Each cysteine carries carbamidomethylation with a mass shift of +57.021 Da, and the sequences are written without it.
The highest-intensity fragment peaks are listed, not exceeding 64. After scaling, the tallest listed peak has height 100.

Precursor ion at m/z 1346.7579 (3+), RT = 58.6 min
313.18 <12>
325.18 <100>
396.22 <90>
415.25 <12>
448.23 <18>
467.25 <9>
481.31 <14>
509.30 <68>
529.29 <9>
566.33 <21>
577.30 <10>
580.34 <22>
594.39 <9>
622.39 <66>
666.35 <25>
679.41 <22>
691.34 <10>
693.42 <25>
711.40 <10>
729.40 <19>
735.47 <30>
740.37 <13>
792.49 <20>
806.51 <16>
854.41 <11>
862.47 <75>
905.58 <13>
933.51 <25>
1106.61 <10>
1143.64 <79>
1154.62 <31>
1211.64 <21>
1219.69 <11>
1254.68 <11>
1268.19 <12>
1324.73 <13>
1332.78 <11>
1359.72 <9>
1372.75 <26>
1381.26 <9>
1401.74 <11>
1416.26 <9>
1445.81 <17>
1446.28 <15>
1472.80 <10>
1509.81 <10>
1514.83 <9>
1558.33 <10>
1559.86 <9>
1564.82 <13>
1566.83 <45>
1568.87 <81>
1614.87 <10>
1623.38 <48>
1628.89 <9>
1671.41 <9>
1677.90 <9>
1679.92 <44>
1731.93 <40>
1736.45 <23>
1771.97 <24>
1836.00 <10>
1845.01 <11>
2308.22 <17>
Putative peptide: AVPVQALLLNQELLLNPTHQIYPVTQPLAPVHNPISV via the M+1 peak (fairly confident)
Modified residues: none
Calculated mass: 4036.2514 Da
Share of listed intensity explained: 78%
Protein match: Beta-casein (CSN2, P05814)
Position in protein: 190-226
Species: Homo sapiens
Neutral mass: 4037.252 Da (M+1 peak)
Peak identities:
m/z 325.18: internal-PVQ
m/z 396.22: internal-PVQA
m/z 1568.87: y15
m/z 1143.64: y11
m/z 862.47: y8
m/z 509.30: internal-PVQAL
m/z 622.39: internal-PVQALL
m/z 1623.38: y29++
m/z 1566.83: y28++
m/z 1679.92: y30++
m/z 1731.93: y16
m/z 1154.62: y21++
m/z 1372.75: y13
m/z 933.51: y9
m/z 666.35: y6
m/z 1771.97: y32++
m/z 1736.45: y31++
m/z 679.41: b7
m/z 1211.64: y22++
m/z 566.33: b6
m/z 792.49: b8
m/z 448.23: internal-PVHN
m/z 2308.22: y21
m/z 740.37: internal-PTHQIY
m/z 905.58: b9
m/z 1324.73: y24++
m/z 313.18: internal-QAL
m/z 1268.19: y23++
m/z 415.25: y4
m/z 1845.01: y17
m/z 1254.68: y12-NH3
m/z 1614.87: y29-NH3++
m/z 1836.00: y33++
m/z 1509.81: y27++
m/z 1558.33: y28-NH3++
m/z 1381.26: y25++
m/z 1671.41: y30-NH3++
m/z 529.29: y5

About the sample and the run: The sample was obtained from Homo sapiens. Conditions of this sample: material: breast milk. Fragmentation technique: HCD.